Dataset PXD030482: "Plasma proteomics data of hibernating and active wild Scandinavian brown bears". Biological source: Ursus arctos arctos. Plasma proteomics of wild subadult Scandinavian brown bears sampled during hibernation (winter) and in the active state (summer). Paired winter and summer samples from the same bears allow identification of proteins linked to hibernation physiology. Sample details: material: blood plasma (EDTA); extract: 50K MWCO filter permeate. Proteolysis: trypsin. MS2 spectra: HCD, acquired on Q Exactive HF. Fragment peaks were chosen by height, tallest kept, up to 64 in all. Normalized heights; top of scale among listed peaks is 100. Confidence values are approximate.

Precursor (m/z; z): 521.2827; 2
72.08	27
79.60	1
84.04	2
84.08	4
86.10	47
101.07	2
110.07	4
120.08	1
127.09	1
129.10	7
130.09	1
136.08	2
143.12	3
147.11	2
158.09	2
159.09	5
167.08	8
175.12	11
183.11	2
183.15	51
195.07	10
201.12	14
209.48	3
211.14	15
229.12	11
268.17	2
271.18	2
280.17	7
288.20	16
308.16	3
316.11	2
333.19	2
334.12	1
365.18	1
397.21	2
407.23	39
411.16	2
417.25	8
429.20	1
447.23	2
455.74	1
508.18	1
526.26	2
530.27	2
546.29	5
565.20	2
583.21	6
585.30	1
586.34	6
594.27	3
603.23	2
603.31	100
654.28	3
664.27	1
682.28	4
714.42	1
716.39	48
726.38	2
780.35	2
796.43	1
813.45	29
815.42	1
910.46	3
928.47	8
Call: LS[Formyl]PLGEELR (confidence 0.90)
Formula: C45H76N12O16
Calculated mass: 1040.5502 Da
Precursor mass error: +0.6 ppm
Intensity explained: 76%
Cleavages seen: 8 of 8
Source protein: Apolipoprotein A-I (APOA1, A0A452S0P0)
Observed mass: 1040.551 Da
Ion assignments: 603.31 = y5 | 183.15 = int. PL-CO | 716.39 = y6 | 86.10 = imm L/I | 407.23 = y7++ | 813.45 = y7 | 288.20 = y2 | 211.14 = int. PL | 201.12 = a2 | 229.12 = b2 | 175.12 = y1 | 417.25 = y3 | 928.47 = y8 | 546.29 = y4 | 308.16 = b3-H2O | 910.46 = y8-H2O | 316.11 = int. GEE | 268.17 = int. PLG | 158.09 = y1-NH3 | 397.21 = int. PLGE | 84.04 = imm E-H2O | 271.18 = y2-NH3 | 796.43 = y7-NH3 | 429.20 = int. LGEE | 585.30 = y5-H2O | 455.74 = y8-H2O++